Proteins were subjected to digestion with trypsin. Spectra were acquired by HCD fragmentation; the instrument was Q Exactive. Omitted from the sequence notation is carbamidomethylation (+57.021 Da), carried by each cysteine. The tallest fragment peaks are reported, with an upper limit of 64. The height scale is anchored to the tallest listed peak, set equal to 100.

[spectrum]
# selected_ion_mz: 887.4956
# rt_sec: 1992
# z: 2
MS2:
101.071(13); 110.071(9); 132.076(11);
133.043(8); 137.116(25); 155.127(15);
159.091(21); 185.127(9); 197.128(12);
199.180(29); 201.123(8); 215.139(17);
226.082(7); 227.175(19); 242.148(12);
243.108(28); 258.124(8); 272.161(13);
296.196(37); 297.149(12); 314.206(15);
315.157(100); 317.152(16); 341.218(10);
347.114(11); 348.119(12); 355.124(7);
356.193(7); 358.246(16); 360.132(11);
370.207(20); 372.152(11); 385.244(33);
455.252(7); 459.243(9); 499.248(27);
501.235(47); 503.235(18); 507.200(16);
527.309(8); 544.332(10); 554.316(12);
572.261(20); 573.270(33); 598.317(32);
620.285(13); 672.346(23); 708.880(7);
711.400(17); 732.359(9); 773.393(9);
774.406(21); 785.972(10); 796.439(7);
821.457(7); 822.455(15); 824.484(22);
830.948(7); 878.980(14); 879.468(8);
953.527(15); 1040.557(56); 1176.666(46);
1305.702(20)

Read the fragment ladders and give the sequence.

A neutral mass of 1772.977 Da follows from the precursor at m/z 887.4956 with charge 2+.

Start at 19.018 (water plus a proton) and follow the y series from the C-terminus:
y1 185.127: +166.109 = R(+10.01)
y2 242.148: +57.021 = G
y3 370.207: +128.059 = Q
y4 499.248: +129.041 = E
y6 711.400: +212.152 = a gap consistent with L/I + V
y7 824.484: +113.084 = L/I
y8 953.527: +129.043 = E
y9 1040.557: +87.030 = S
y11 1305.702: +265.145 = a gap consistent with H + K
The last y ion falls 468.28 short of MH+, which corresponds to a stretch of undetermined residues

Reading from the N-terminal end, the b series starts at a proton (1.007):
b2 227.175: +226.168 = perhaps L/I + L/I
b3 341.218: +114.043 = N
b5 598.317: +257.099 = a gap consistent with A + W, or C(+57.02) + P, or E + Q
b ion 821.457: +223.140 = a stretch of undetermined residues
b ion 1176.666: +355.209 = a stretch of undetermined residues

From b 341.218, y 1305.702 and the neutral mass: 128.07 = Q
From b 598.317, y 1305.702 and the neutral mass: 129.03 = E
From b 598.317, y 1040.557 and the neutral mass: 136.12 = K(+8.01)
From b 1176.666, y 711.400 and the neutral mass: 113.07 = L/I
From b 1176.666, y 499.248 and the neutral mass: 99.08 = V

Result: [226.168]NQEK(+8.01)SELLVEQGR(+10.01), incomplete where a mass is shown. Read L as L or I.

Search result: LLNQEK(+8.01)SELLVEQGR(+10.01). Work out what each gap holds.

226.168 Da is LL, whose residues add up to 226.168.
Total: 1772.975 Da calculated, 1772.977 Da from the precursor.

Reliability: firm, 99%
Assigned peaks:
101.071,immonium Q
185.127,y1
199.180,a2
227.175,b2
242.148,y2
341.218,b3
356.193,int(LNQ)
370.207,y3
372.152,int(NQE)
499.248,y4
598.317,b5
708.880,y12-NH3^2
711.400,y6
774.406,y13^2
821.457,b7
824.484,y7
830.948,y14^2
878.980,precursor-NH3^2
953.527,y8
1040.557,y9
1176.666,b10
1305.702,y11